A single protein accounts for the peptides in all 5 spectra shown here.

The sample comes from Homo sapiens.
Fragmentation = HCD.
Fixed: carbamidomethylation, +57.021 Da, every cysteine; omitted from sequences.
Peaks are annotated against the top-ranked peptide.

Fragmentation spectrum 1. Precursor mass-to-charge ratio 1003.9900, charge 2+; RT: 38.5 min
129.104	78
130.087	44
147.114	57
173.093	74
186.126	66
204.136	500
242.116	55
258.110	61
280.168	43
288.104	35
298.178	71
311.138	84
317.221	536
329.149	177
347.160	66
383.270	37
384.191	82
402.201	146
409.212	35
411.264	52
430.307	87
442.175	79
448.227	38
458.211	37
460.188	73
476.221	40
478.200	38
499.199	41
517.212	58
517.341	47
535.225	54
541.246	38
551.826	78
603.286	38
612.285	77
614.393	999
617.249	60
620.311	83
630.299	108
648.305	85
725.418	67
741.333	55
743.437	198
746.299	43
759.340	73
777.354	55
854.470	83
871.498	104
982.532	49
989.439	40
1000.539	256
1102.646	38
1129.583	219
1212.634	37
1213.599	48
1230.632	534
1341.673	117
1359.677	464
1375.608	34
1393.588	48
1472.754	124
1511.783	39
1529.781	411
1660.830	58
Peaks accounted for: 147.11 y1 +K | 204.14 y2 +G | 317.22 y3 +I | 430.31 y4 +I | 517.34 y5 +S | 614.39 y6 +P | 743.44 y7 +E | 871.50 y8 +Q | 1000.54 y9 +E | 1129.58 y10 +E | 1230.63 y11 +T | 1359.68 y12 +E | 1472.75 y13 +L | 1529.78 y14 +G | 1660.83 y15 +M | 173.09 b2 +AT | 347.16 b4 +SS | 478.20 b5 +M | 535.23 b6 +G | 648.31 b7 +L | 777.35 b8 +E | 1393.59 b13 | 129.10 y1-H2O | 130.09 y1-NH3 | 186.13 y2-H2O | 854.47 y8-NH3 | 982.53 y9-H2O | 1213.60 y11-NH3 | 1341.67 y12-H2O | 1511.78 y14-H2O | 242.12 b3-H2O | 329.15 b4-H2O | 460.19 b5-H2O | 517.21 b6-H2O | 630.30 b7-H2O | 759.34 b8-H2O | 989.44 b10-H2O | 620.31 a7 | 258.11 int. EQ | 280.17 int. PSI-H2O | 298.18 int. PSI | 411.26 int. PSII
Leading candidate: ATSSMGLETEEQEPSIIGK (secure)

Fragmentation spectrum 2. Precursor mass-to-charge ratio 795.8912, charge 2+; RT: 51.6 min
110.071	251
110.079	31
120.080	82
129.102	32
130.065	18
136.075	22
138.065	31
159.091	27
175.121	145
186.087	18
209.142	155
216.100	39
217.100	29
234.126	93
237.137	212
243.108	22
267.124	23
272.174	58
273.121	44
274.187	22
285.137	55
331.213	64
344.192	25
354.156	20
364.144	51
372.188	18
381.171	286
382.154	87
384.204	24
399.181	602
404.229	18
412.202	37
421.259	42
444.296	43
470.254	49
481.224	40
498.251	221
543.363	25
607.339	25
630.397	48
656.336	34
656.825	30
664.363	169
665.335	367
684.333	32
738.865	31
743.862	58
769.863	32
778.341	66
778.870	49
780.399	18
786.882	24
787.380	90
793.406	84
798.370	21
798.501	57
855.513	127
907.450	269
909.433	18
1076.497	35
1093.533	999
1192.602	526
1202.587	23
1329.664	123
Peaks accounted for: 175.12 y1 +R | 274.19 y2 +V | 421.26 y3 +F | 607.34 y4 +W | 664.36 y5 +G | 793.41 y6 +E | 907.45 y7 +N | 1093.53 y8 +W | 1192.60 y9 +V | 1329.66 y10 +H | 665.34 y10^2 | 738.87 y11^2 +F | 399.18 b3 +NFH | 498.25 b4 +V | 684.33 b5 +W | 798.37 b6 +N | 404.23 y3-NH3 | 1076.50 y8-NH3 | 656.34 y10-H2O^2 | 656.83 y10-NH3^2 | 381.17 b3-H2O | 382.15 b3-NH3 | 481.22 b4-NH3 | 234.13 a2 | 470.25 a4 | 786.88 parent-H2O^2 | 787.38 parent-NH3^2 | 209.14 int. HV-CO | 237.14 int. HV | 285.14 int. FH | 384.20 int. FHV | 110.07 imm(H) | 120.08 imm(F) | 159.09 imm(W)
Leading candidate: NFHVWNEGWFVR (secure)

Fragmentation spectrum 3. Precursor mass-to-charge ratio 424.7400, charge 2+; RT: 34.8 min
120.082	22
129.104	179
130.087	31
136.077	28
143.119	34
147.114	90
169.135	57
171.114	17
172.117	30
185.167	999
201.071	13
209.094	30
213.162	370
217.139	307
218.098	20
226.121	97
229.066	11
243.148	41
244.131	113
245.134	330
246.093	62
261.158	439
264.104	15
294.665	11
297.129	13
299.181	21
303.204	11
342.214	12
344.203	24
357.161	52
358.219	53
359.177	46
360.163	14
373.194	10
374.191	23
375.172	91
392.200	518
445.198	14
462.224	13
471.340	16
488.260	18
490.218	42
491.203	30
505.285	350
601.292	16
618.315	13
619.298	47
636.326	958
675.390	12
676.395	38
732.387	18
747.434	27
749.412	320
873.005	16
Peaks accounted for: 147.11 y1 +K | 261.16 y2 +N | 392.20 y3 +M | 505.29 y4 +I | 636.33 y5 +M | 749.41 y6 +L | 213.16 b2 +VL | 344.20 b3 +M | 129.10 y1-H2O | 130.09 y1-NH3 | 243.15 y2-H2O | 244.13 y2-NH3 | 374.19 y3-H2O | 375.17 y3-NH3 | 488.26 y4-NH3 | 619.30 y5-NH3 | 732.39 y6-NH3 | 185.17 a2 | 217.14 int. LM-CO | 218.10 int. MN-CO | 245.13 int. LM | 246.09 int. MN | 358.22 int. LMI | 359.18 int. IMN | 490.22 int. MIMN
Leading candidate: VLMIMNK (secure)

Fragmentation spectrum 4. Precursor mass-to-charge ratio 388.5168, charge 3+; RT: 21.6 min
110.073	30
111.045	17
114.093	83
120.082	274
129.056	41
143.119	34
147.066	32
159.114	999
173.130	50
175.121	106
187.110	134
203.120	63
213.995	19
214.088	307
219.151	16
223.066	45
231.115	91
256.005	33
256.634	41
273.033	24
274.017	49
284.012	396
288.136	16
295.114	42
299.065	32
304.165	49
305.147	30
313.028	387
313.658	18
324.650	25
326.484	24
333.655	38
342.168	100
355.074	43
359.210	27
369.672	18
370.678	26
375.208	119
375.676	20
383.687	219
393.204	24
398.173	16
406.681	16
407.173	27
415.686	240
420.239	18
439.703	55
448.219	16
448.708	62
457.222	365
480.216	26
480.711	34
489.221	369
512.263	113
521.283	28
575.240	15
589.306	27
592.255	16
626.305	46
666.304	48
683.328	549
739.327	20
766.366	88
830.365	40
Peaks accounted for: 175.12 y1 +R | 304.17 y2 +E | 512.26 y4 +HA | 256.63 y4^2 | 626.31 y5 +N | 313.66 y5^2 | 683.33 y6 +G | 342.17 y6^2 | 830.37 y7 +M(ox) | 415.69 y7^2 | 489.22 y8^2 +F | 326.48 y8^3 | 187.11 b2 +SV | 305.15 y5-NH3^2 | 666.30 y6-NH3 | 333.66 y6-NH3^2 | 766.37 y7-CH4SO | 383.69 y7-CH4SO^2 | 406.68 y7-H2O^2 | 407.17 y7-NH3^2 | 457.22 y8-CH4SO^2 | 480.22 y8-H2O^2 | 480.71 y8-NH3^2 | 159.11 a2 | 295.11 int. FM(ox) | 110.07 imm(H) | 120.08 imm(F)
Leading candidate: SVFM(ox)GNHAER (secure)

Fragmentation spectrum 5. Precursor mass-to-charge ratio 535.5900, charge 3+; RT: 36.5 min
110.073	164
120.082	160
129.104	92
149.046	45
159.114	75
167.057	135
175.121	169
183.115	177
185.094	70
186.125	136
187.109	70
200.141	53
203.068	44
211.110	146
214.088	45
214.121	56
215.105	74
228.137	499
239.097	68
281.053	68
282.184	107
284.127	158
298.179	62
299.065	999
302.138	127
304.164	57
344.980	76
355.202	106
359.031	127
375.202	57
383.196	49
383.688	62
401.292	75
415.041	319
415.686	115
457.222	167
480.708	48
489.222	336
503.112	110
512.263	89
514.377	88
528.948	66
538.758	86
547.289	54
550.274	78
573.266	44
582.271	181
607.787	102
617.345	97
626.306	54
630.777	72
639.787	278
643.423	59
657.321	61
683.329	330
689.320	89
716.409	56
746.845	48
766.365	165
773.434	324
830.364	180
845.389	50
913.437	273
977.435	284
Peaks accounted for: 175.12 y1 +R | 304.16 y2 +E | 375.20 y3 +A | 512.26 y4 +H | 626.31 y5 +N | 683.33 y6 +G | 830.36 y7 +M(ox) | 415.69 y7^2 | 977.44 y8 +F | 489.22 y8^2 | 538.76 y9^2 +V | 582.27 y10^2 +S | 639.79 y11^2 +D | 689.32 y12^2 +V | 228.14 b2 +LN | 766.37 y7-CH4SO | 383.69 y7-CH4SO^2 | 913.44 y8-CH4SO | 457.22 y8-CH4SO^2 | 480.71 y8-NH3^2 | 550.27 y10-CH4SO^2 | 573.27 y10-H2O^2 | 607.79 y11-CH4SO^2 | 630.78 y11-H2O^2 | 657.32 y12-CH4SO^2 | 211.11 b2-NH3 | 200.14 a2 | 159.11 int. SV-CO | 186.13 int. NV-CO | 187.11 int. SV | 203.07 int. DS | 214.12 int. NV | 215.11 int. VD | 284.13 int. VDS-H2O | 302.14 int. VDS | 110.07 imm(H) | 120.08 imm(F)
Leading candidate: LNVDSVFM(ox)GNHAER (secure)

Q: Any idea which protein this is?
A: Protein-glutamine gamma-glutamyltransferase E (TGM3, Q08188).

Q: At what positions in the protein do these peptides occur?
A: VLMIMNK (40-46), LNVDSVFMGNHAER (139-152), SVFMGNHAER (143-152), NFHVWNEGWFVR (329-340), ATSSMGLETEEQEPSIIGK (468-486).

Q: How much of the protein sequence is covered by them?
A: 52 of the 693 residues, or 8%.